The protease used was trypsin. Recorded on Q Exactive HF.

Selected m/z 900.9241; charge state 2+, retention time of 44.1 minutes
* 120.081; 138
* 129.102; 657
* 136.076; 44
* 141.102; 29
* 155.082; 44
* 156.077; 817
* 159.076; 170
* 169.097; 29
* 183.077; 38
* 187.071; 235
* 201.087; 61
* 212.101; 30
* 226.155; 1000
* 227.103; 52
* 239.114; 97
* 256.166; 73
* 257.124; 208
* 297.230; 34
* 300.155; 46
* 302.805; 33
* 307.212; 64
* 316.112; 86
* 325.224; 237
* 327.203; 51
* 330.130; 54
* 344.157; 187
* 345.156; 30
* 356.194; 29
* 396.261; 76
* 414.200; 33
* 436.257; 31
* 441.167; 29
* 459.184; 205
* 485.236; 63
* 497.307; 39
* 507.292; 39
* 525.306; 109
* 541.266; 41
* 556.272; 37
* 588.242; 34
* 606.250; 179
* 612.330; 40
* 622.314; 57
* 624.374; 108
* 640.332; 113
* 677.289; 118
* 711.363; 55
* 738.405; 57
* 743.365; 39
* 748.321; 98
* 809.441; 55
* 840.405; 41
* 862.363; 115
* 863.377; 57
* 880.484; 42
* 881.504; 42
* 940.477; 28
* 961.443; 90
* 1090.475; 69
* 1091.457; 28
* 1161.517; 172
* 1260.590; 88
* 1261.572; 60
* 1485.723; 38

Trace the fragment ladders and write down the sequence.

Neutral mass 1799.834 Da (precursor m/z 900.9241, 2+).

y series, read from the C-terminus, beginning at water plus a proton (19.018):
y1 156.077: +137.059 = H
y2 257.124: +101.047 = T
y3 344.157: +87.033 = S
y4 459.184: +115.027 = D
y5 606.250: +147.066 = F
y6 677.289: +71.039 = A
y7 748.321: +71.032 = A
y8 862.363: +114.042 = N
y9 961.443: +99.080 = V
y10 1090.475: +129.032 = E
y11 1161.517: +71.042 = A
y12 1260.590: +99.073 = V
y14 1485.723: +225.133 = perhaps K + P (order unknown)
Step from the final y ion to the whole peptide (MH+): 315.12 = perhaps E + W (order unknown)

The b series is read from the N-terminus and starts from a proton (1.007):
b(n) 187.071: +186.064 = perhaps W, or A + D, or E + G (order unknown)
b(n) 316.112: +129.041 = E
b(n) 541.266: +225.154 = perhaps K + P (order unknown)
b(n) 640.332: +99.066 = V
b(n) 711.363: +71.031 = A
b(n) 840.405: +129.042 = E

What the steps support is [186.064 Da]E[225.154 Da]VAEVNAAFDSTH; they leave the rest open.

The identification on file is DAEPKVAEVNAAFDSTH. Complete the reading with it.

DA accounts for the 186.064 gap (calc. 186.064).
PK accounts for the 225.154 gap (calc. 225.148).
The whole peptide comes to 1799.833 Da, against 1799.834 measured.

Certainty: very strong, 99%
Ion assignments: 226.155: int. PK | 156.077: y1 | 325.224: int. PKV | 187.071: b2 | 257.124: y2 | 459.184: y4 | 344.157: y3 | 606.250: y5 | 1161.517: y11 | 159.076: a2 | 120.081: imm F | 677.289: y6 | 862.363: y8 | 640.332: b6 | 525.306: int. PKVAE | 624.374: int. PKVAEV | 748.321: y7 | 239.114: y2-H2O | 961.443: y9 | 1260.590: y12 | 316.112: b3 | 396.261: int. PKVA | 1090.475: y10 | 201.087: int. AE | 622.314: b6-H2O | 711.363: b7 | 227.103: int. EP | 300.155: int. VAE | 840.405: b8 | 541.266: b5 | 612.330: a6 | 743.365: y14^2 | 183.077: int. AE-H2O | 1485.723: y14 | 588.242: y5-H2O | 414.200: int. AEVN | 356.194: int. VNAA | 441.167: y4-H2O